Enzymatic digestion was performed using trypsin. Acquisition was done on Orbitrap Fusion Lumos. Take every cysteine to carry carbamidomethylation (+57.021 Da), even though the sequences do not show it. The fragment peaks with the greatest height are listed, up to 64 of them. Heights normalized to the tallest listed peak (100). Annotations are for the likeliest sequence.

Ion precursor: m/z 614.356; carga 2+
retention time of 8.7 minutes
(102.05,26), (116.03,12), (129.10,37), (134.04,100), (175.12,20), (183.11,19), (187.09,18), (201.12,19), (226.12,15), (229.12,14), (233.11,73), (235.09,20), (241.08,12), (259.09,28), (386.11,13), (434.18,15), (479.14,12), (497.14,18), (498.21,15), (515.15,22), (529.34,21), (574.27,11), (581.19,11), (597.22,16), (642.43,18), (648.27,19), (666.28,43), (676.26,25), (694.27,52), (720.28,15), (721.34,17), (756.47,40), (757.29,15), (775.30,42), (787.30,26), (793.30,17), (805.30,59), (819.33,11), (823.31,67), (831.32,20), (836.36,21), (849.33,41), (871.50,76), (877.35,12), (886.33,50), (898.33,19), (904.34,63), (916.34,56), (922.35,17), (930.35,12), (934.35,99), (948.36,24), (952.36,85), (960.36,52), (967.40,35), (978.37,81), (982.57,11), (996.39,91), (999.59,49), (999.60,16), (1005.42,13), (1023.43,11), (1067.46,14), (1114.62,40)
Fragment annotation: y1 +R = 175.12, y4 +QIL = 529.34, y5 +L = 642.43, y6 +N = 756.47, y7 +D = 871.50, y8 +K = 999.59, y9 +D = 1114.62, b2 +LD = 229.12, y8-NH3 = 982.57, a2 = 201.12
Rank 1: LDKDNLQILR
Estimated probability: 0.99
Matched intensity: 15%; Order taken from the database: Q7-L9